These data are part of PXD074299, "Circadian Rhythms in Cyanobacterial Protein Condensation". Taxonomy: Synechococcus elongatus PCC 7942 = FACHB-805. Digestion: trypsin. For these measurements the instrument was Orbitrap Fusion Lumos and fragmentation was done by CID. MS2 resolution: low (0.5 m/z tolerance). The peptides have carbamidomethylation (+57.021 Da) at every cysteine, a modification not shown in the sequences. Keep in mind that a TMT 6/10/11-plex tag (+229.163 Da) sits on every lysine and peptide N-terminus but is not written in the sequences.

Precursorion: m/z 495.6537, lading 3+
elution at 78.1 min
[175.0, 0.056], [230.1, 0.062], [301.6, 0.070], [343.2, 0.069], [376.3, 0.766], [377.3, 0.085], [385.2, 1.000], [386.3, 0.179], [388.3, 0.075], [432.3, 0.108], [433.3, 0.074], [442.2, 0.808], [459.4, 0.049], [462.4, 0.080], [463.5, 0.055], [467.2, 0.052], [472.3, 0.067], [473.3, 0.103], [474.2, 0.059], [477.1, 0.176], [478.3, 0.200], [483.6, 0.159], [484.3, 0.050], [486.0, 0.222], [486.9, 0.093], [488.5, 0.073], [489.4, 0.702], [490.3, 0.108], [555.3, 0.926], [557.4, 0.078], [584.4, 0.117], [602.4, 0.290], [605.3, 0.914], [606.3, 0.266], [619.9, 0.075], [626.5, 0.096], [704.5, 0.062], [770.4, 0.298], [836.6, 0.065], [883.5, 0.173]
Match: LPDSQILLK (0.99)
Chemical formula: C63[13C]8H123N13[15N]2O18
Theoretical neutral mass: 1483.9380 Da
Precursor error: +0.9 ppm
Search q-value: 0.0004
Neutral mass: 1483.939 Da
Peaks accounted for: 555.3 -> b3 or b8(2+), 442.2 -> b6(2+), 376.3 -> y1, 489.4 -> y2, 770.4 -> b5, 602.4 -> y3, 883.5 -> b6, 584.4 -> y3-H2O, 490.3 -> y2 isotope, 377.3 -> y1 isotope, 301.6 -> y3(2+), 343.2 -> b1, 472.3 -> y2-NH3